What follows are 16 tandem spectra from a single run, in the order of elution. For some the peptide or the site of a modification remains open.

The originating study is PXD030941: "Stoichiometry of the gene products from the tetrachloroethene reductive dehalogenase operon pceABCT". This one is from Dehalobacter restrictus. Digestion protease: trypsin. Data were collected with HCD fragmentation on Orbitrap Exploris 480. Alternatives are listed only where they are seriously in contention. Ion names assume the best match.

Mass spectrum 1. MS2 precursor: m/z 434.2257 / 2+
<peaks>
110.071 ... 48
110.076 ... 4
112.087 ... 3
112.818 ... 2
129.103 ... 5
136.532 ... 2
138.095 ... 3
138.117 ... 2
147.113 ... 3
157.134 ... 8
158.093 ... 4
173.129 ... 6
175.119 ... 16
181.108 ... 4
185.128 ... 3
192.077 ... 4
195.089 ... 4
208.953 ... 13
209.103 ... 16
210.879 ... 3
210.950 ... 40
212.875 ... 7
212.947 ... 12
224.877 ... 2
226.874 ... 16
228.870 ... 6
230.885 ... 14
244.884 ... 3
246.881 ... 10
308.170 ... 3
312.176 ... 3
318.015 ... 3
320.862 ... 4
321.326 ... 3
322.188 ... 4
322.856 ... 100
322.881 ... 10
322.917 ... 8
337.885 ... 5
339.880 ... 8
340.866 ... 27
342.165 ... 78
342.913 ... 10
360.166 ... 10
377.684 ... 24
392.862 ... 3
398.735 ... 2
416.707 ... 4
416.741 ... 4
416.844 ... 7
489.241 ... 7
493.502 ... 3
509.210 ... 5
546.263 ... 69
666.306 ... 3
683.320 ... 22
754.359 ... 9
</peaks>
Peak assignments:
| m/z | ion |
|---|---|
| 175.12 | y1 |
| 489.24 | y4 |
| 546.26 | y5 |
| 683.32 | y6 |
| 342.17 | y6^2+ |
| 754.36 | y7 |
| 377.68 | y7^2+ |
| 185.13 | b2 |
| 322.19 | b3 |
| 158.09 | y1-NH3 |
| 157.13 | a2 |
| 181.11 | int AH-CO |
| 195.09 | int HG |
| 209.10 | int AH |
| 110.07 | Imm-H |
| 112.09 | Imm-R-NH3 |
Top hit: IAHGNAER (more likely than not, 80%) / anything else (less likely, 20%)

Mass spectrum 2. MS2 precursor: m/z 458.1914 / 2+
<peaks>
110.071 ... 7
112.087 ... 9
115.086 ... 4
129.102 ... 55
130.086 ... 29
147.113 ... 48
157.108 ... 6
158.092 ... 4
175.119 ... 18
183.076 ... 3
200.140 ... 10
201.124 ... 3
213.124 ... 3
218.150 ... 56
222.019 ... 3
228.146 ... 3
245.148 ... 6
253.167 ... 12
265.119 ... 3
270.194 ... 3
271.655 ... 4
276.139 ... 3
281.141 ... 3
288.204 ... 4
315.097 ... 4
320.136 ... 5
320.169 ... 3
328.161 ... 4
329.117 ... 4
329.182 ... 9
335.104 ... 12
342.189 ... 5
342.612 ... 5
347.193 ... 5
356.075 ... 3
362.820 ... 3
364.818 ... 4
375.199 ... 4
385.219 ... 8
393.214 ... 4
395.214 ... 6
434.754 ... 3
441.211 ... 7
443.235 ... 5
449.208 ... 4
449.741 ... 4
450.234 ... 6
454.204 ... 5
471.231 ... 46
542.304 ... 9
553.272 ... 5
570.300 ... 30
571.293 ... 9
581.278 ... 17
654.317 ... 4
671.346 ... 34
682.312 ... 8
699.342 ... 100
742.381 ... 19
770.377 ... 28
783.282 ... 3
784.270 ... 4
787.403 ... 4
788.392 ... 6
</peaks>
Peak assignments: none
Top hit: no confident match

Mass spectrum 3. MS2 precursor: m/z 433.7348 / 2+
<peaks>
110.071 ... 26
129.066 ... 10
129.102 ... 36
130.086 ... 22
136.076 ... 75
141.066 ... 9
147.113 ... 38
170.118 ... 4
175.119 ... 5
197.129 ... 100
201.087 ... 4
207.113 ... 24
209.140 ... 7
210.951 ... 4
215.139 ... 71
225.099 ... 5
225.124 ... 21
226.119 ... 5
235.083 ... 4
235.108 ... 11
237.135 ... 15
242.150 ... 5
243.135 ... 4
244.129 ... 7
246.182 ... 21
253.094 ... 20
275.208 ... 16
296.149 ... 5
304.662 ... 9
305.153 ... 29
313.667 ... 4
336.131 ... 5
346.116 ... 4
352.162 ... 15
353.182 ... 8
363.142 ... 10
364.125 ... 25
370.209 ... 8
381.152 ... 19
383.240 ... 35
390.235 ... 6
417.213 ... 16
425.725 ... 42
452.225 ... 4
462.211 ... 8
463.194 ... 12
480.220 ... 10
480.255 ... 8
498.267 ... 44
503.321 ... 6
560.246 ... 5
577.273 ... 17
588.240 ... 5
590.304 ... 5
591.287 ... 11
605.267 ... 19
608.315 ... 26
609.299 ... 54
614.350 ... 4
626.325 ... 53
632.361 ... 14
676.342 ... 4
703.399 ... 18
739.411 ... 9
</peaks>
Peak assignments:
| m/z | ion |
|---|---|
| 147.11 | y1 |
| 275.21 | y2 |
| 390.24 | y3 |
| 503.32 | y4 |
| 632.36 | y5 |
| 703.40 | y6 |
| 235.11 | b2 |
| 129.10 | y1-H2O |
| 130.09 | y1-NH3 |
| 614.35 | y5-H2O |
| 207.11 | a2 |
| 136.08 | Imm-Y |
Top hit: YAEIDKK (highly likely, 95%)
Mods: none | Species: Dehalobacter restrictus

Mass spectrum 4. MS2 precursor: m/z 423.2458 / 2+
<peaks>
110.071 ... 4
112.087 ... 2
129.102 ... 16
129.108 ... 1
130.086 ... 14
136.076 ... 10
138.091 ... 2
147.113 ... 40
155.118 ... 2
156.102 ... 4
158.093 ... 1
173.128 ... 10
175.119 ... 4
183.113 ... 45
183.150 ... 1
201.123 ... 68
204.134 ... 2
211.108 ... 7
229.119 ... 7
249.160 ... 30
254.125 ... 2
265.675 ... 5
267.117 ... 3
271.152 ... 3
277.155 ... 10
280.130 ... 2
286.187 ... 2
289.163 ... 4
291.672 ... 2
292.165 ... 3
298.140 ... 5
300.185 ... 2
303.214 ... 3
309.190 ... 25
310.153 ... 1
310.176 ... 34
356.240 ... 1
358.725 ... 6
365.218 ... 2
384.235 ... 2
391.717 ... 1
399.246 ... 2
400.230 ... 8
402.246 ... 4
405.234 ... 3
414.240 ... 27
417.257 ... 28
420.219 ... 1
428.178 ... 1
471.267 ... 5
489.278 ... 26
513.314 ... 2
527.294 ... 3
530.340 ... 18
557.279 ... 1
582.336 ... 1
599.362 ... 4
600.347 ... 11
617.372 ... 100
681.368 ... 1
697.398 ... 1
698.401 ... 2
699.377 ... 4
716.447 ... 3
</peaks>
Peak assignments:
| m/z | ion |
|---|---|
| 147.11 | y1 |
| 303.21 | y2 |
| 417.26 | y3 |
| 530.34 | y4 |
| 265.68 | y4^2+ |
| 617.37 | y5 |
| 309.19 | y5^2+ |
| 716.45 | y6 |
| 358.73 | y6^2+ |
| 229.12 | b2 |
| 699.38 | b6 |
| 129.10 | y1-H2O |
| 130.09 | y1-NH3 |
| 286.19 | y2-NH3 |
| 399.25 | y3-H2O |
| 400.23 | y3-NH3 |
| 513.31 | y4-NH3 |
| 599.36 | y5-H2O |
| 600.35 | y5-NH3 |
| 300.19 | y5-H2O^2+ |
| 211.11 | b2-H2O |
| 298.14 | b3-H2O |
| 681.37 | b6-H2O |
| 201.12 | a2 |
| 414.24 | precursor-H2O^2+ |
| 271.15 | int NR |
| 384.24 | int LNR |
| 471.27 | int SLNR |
| 112.09 | Imm-R-NH3 |
Top hit: EVSLNRK (highly likely, 95%)
Mods: none | Species: Dehalobacter restrictus

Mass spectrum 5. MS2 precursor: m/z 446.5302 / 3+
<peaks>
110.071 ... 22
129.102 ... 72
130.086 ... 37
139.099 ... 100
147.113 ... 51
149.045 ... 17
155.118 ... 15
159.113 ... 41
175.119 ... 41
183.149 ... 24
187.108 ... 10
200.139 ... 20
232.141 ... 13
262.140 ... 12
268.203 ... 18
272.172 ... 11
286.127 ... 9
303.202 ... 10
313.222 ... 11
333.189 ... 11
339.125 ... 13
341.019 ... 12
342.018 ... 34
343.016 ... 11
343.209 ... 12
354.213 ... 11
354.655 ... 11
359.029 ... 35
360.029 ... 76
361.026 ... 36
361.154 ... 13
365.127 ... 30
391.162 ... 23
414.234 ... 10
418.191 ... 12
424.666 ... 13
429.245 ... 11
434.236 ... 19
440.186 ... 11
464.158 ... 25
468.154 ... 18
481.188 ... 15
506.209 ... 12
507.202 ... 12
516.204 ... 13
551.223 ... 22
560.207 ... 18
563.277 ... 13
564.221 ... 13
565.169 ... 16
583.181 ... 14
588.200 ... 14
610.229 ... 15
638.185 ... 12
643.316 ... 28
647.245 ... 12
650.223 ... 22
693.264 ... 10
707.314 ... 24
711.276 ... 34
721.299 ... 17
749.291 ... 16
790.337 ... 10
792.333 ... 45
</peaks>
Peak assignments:
| m/z | ion |
|---|---|
| 175.12 | y1 |
| 232.14 | y2 |
| 333.19 | y3 |
| 434.24 | y4 |
| 563.28 | y5 |
| 516.20 | b4 |
| 647.25 | b5 |
Top hit: DDREMQETTGR (highly likely, 90%)
Mods: none | Species: Dehalobacter restrictus

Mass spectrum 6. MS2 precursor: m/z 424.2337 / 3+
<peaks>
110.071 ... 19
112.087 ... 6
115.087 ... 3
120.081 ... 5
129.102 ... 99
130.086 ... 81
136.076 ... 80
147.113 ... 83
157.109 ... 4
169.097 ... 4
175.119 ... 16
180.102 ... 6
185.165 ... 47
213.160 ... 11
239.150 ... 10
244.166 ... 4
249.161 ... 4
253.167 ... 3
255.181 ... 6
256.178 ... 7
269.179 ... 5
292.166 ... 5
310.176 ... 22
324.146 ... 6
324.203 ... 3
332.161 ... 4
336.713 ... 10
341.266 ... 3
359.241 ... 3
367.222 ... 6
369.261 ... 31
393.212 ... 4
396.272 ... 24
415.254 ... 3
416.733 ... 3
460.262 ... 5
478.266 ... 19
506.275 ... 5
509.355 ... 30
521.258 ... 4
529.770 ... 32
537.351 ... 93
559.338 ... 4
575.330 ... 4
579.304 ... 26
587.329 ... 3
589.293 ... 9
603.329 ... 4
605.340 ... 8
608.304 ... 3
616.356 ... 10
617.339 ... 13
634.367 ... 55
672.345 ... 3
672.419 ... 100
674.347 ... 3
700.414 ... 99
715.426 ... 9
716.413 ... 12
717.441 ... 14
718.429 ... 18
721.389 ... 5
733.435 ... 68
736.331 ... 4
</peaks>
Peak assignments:
| m/z | ion |
|---|---|
| 175.12 | y1 |
| 359.24 | y3 |
| 674.35 | y6 |
| 529.77 | y9^2+ |
| 579.30 | y10^2+ |
| 213.16 | b2 |
| 157.11 | y1-H2O |
| 521.26 | y9-NH3^2+ |
| 310.18 | b3-NH3 |
| 185.17 | a2 |
| 112.09 | Imm-R-NH3 |
Top hit: IVNNRGEEIAR (about even, 60%) / anything else (about even, 40%)
Apparently also in the isolation window: IVRPAYK (2+, m/z 423.76): y1 147.11, b3 369.26, y4 478.27, b5 537.35, y5 634.37, b6 700.41, y6 733.44

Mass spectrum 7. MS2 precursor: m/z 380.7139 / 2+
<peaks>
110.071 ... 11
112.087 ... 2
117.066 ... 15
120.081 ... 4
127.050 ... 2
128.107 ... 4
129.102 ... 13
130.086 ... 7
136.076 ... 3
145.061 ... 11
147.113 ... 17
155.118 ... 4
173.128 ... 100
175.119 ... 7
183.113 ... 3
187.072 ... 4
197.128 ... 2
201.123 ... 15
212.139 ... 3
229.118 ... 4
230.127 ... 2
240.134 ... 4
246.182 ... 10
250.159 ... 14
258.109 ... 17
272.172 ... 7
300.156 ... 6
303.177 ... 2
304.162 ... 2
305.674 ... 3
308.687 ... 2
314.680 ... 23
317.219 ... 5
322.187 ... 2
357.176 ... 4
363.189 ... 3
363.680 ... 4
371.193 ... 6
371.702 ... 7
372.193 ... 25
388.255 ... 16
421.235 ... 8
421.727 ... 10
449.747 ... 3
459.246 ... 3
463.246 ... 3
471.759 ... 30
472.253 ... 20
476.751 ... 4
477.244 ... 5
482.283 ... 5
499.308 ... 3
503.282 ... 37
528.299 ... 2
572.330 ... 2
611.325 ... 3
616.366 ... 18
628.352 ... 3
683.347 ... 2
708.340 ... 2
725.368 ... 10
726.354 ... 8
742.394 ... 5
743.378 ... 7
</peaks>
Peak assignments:
| m/z | ion |
|---|---|
| 147.11 | y1 |
| 246.18 | y2 |
| 317.22 | y3 |
| 388.26 | y4 |
| 503.28 | y5 |
| 616.37 | y6 |
| 308.69 | y6^2+ |
| 145.06 | b2 |
| 129.10 | y1-H2O |
| 130.09 | y1-NH3 |
| 127.05 | b2-H2O |
| 240.13 | b3-H2O |
| 117.07 | a2 |
| 258.11 | int DAA |
| 300.16 | int LDA |
| 357.18 | int DAAV |
| 371.19 | int LDAA |
Top hit: GSLDAAVK (highly likely, 95%)
Mods: none | Species: Dehalobacter restrictus

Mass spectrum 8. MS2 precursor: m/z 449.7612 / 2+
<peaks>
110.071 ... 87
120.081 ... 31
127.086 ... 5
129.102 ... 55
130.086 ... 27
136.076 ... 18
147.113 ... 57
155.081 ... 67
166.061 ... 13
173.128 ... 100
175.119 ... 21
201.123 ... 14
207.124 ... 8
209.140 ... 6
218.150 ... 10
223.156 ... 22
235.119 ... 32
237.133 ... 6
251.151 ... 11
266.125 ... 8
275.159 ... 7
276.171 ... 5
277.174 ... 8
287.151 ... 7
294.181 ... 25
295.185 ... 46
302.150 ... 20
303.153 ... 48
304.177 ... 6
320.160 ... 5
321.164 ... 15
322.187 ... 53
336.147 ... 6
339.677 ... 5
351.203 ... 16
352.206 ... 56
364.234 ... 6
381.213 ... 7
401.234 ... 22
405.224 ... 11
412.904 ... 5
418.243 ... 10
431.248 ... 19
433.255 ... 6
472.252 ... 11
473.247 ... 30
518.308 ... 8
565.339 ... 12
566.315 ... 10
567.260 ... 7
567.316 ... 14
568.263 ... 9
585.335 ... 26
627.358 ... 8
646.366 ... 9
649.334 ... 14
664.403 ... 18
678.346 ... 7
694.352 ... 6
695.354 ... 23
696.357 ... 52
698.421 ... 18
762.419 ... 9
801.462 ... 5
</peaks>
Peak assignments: none
Top hit: unknown

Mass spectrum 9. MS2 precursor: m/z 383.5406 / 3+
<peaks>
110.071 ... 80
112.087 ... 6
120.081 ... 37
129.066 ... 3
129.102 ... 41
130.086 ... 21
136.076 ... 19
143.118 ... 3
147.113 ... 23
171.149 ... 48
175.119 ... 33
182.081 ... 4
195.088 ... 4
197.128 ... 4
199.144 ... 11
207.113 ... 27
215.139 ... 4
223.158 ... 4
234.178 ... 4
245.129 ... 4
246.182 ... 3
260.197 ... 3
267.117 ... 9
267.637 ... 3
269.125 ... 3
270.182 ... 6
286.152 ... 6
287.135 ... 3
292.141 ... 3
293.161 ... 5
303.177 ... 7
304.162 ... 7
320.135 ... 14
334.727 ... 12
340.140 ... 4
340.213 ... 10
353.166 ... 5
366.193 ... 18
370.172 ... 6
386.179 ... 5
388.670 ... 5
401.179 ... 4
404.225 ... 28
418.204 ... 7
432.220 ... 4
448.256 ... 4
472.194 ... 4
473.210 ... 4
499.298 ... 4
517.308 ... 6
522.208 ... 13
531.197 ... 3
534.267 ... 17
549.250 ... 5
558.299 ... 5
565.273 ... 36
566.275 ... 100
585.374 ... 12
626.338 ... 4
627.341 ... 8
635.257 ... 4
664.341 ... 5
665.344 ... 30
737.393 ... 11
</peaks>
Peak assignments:
| m/z | ion |
|---|---|
| 147.11 | y1 |
| 260.20 | y2 |
| 388.67 | b7^2+ |
| 129.10 | y1-H2O |
| 130.09 | y1-NH3 |
| 110.07 | Imm-H |
Top hit: GDHSHIEIIK (less likely, 30%) / anything else (more likely than not, 70%)

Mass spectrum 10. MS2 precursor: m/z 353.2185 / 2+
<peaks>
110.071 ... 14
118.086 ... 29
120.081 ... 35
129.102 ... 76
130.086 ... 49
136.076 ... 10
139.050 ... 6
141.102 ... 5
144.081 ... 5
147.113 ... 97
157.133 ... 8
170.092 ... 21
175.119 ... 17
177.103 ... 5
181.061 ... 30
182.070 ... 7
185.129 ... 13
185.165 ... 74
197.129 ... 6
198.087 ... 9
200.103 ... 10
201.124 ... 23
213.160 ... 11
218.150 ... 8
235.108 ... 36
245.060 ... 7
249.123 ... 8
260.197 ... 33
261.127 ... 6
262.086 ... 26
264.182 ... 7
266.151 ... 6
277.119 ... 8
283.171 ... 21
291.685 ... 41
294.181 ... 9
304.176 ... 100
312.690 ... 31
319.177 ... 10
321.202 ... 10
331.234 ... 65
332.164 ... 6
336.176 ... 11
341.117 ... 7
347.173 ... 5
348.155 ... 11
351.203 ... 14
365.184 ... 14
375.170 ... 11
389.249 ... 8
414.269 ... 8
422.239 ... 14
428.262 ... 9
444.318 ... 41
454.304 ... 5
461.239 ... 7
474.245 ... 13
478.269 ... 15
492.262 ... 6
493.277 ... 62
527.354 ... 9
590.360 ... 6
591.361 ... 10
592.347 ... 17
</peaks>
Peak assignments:
| m/z | ion |
|---|---|
| 147.11 | y1 |
| 294.18 | y2 |
| 351.20 | y3 |
| 422.24 | y4 |
| 493.28 | y5 |
| 592.35 | y6 |
| 213.16 | b2 |
| 129.10 | y1-H2O |
| 130.09 | y1-NH3 |
| 185.17 | a2 |
| 200.10 | int AAG |
| 347.17 | int AAGF |
| 120.08 | Imm-F |
Top hit: LVAAGFK (highly likely, 95%)
Mods: none | Species: Dehalobacter restrictus

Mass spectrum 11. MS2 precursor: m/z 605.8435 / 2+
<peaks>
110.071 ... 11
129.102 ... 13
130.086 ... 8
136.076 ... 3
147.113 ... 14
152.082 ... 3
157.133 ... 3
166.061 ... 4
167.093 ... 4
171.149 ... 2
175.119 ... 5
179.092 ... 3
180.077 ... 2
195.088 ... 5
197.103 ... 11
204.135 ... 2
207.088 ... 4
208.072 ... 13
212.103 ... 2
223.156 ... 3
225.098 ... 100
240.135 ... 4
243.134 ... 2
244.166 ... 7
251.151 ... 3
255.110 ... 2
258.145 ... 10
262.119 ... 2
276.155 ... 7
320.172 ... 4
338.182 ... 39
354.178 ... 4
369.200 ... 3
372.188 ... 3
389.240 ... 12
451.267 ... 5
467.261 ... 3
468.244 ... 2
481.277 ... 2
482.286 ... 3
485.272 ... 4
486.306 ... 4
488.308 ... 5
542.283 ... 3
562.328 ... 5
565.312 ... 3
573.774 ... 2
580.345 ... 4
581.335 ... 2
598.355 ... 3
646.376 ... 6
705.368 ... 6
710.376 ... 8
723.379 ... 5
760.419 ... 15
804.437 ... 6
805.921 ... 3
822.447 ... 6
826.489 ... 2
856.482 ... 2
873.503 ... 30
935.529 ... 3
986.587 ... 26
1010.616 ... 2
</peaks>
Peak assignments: none
Top hit: unassigned

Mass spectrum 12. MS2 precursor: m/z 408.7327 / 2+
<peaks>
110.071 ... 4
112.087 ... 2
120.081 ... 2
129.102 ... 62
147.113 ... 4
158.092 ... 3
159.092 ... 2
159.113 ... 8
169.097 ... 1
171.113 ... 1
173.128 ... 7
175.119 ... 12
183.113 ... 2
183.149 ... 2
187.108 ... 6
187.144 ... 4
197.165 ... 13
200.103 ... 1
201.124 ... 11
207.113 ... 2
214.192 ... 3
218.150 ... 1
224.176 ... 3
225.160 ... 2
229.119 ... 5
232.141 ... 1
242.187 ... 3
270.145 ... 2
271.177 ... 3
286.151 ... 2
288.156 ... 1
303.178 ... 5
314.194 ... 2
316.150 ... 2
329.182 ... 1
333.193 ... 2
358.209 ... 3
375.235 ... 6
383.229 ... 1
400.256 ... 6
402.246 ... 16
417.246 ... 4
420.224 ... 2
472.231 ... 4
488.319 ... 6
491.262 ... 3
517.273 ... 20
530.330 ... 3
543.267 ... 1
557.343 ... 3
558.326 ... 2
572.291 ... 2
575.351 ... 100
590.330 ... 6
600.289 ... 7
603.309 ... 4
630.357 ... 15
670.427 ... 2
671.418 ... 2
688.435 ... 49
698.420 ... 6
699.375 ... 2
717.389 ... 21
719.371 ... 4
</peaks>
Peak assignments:
| m/z | ion |
|---|---|
| 175.12 | y1 |
| 232.14 | y2 |
| 303.18 | y3 |
| 402.25 | y4 |
| 517.27 | y5 |
| 630.36 | y6 |
| 717.39 | y7 |
| 187.11 | b2 |
| 158.09 | y1-NH3 |
| 286.15 | y3-NH3 |
| 699.38 | y7-H2O |
| 169.10 | b2-H2O |
| 159.11 | a2 |
| 316.15 | int SLD |
| 112.09 | Imm-R-NH3 |
Top hit: VSLDVAGR (almost certain, 99%)
Mods: none | Species: Dehalobacter restrictus

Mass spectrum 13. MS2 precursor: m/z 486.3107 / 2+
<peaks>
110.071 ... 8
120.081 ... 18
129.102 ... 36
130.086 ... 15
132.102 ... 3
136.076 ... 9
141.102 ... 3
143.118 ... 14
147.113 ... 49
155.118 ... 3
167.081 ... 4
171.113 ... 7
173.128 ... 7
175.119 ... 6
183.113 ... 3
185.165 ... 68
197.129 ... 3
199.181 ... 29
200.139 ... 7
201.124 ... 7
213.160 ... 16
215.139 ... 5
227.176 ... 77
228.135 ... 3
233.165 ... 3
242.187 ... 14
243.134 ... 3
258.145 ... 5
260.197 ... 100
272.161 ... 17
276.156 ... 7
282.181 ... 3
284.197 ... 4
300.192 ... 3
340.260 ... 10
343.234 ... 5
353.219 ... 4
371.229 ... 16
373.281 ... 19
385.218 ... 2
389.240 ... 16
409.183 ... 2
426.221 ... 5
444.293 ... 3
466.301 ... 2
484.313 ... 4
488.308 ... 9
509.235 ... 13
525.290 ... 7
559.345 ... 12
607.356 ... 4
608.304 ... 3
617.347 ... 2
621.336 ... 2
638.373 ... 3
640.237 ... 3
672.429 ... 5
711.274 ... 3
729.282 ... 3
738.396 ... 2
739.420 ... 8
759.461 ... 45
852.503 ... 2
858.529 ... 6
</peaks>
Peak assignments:
| m/z | ion |
|---|---|
| 147.11 | y1 |
| 276.16 | y2 |
| 389.24 | y3 |
| 488.31 | y4 |
| 559.35 | y5 |
| 672.43 | y6 |
| 759.46 | y7 |
| 858.53 | y8 |
| 213.16 | b2 |
| 300.19 | b3 |
| 484.31 | b5 |
| 129.10 | y1-H2O |
| 130.09 | y1-NH3 |
| 258.15 | y2-H2O |
| 371.23 | y3-H2O |
| 282.18 | b3-H2O |
| 466.30 | b5-H2O |
| 185.17 | a2 |
| 272.16 | int SLA |
| 284.20 | int LAV |
Top hit: LVSLAVLEK (almost certain, 99%)
Mods: none | Species: Dehalobacter restrictus
Apparently also in the isolation window: EHAALVPMYLGVR (3+, m/z 485.93): y1 175.12, b4 409.18, y4 444.29, y5 607.36, b6 621.34, y6 738.40

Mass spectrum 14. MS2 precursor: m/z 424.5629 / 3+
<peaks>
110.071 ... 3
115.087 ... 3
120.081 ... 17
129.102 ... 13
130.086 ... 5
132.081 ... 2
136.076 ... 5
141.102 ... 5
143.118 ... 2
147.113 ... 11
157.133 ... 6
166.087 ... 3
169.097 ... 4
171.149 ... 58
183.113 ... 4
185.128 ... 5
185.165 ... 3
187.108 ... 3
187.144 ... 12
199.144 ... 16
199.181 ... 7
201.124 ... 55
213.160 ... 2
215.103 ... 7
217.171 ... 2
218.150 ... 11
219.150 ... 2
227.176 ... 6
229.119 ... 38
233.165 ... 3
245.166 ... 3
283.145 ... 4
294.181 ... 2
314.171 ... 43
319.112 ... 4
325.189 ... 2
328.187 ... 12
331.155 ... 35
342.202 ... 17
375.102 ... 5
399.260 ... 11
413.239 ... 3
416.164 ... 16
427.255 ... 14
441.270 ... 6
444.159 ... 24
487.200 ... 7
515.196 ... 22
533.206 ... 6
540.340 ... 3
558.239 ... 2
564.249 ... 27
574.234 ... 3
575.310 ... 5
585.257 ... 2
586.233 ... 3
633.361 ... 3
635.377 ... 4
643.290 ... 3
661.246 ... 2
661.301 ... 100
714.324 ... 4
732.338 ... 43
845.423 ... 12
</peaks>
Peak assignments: none
Top hit: unassigned

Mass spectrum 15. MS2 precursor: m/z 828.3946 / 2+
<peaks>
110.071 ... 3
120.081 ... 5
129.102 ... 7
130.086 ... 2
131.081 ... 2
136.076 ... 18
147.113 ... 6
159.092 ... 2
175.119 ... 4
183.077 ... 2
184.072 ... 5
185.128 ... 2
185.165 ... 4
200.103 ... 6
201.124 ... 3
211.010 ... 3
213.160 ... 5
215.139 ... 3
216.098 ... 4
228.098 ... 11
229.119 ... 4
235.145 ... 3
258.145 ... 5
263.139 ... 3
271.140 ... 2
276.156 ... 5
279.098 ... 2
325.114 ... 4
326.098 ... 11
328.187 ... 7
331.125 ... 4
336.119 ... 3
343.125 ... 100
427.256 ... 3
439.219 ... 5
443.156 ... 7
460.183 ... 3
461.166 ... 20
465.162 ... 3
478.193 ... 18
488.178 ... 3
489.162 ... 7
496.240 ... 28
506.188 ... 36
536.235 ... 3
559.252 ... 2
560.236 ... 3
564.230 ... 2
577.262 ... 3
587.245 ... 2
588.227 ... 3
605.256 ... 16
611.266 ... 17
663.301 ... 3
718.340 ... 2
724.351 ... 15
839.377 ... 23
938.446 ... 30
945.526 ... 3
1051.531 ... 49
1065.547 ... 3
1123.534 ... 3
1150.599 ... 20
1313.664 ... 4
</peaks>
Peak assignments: none
Top hit: unassigned

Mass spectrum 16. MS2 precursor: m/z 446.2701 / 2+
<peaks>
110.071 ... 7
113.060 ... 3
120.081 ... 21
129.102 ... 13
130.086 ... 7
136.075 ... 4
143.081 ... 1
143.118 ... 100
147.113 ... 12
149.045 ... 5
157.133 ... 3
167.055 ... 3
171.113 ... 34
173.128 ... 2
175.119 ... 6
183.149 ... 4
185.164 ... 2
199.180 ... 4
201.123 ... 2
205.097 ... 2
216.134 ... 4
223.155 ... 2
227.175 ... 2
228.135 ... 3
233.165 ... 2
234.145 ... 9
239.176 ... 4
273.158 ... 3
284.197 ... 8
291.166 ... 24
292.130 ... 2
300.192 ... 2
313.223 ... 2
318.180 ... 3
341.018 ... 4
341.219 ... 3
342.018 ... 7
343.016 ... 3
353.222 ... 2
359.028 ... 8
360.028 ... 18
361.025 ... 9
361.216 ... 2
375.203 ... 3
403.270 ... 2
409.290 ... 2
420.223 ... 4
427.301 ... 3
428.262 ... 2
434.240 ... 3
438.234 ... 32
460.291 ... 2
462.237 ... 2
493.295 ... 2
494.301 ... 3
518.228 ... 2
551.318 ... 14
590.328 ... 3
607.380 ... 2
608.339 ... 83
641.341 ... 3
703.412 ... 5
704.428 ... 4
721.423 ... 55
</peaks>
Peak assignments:
| m/z | ion |
|---|---|
| 147.11 | y1 |
| 234.15 | y2 |
| 291.17 | y3 |
| 438.23 | y4 |
| 551.32 | y5 |
| 608.34 | y6 |
| 721.42 | y7 |
| 361.22 | y7^2+ |
| 171.11 | b2 |
| 284.20 | b3 |
| 341.22 | b4 |
| 129.10 | y1-H2O |
| 130.09 | y1-NH3 |
| 216.13 | y2-H2O |
| 273.16 | y3-H2O |
| 420.22 | y4-H2O |
| 590.33 | y6-H2O |
| 703.41 | y7-H2O |
| 143.12 | a2 |
| 313.22 | a4 |
| 199.18 | int LL-CO |
| 205.10 | int FG |
| 227.18 | int LL |
| 292.13 | int FGS |
| 318.18 | int GLF |
| 375.20 | int GLFG |
| 120.08 | Imm-F |
Top hit: GLLGLFGSK (almost certain, 98%)
Mods: none | Species: Dehalobacter restrictus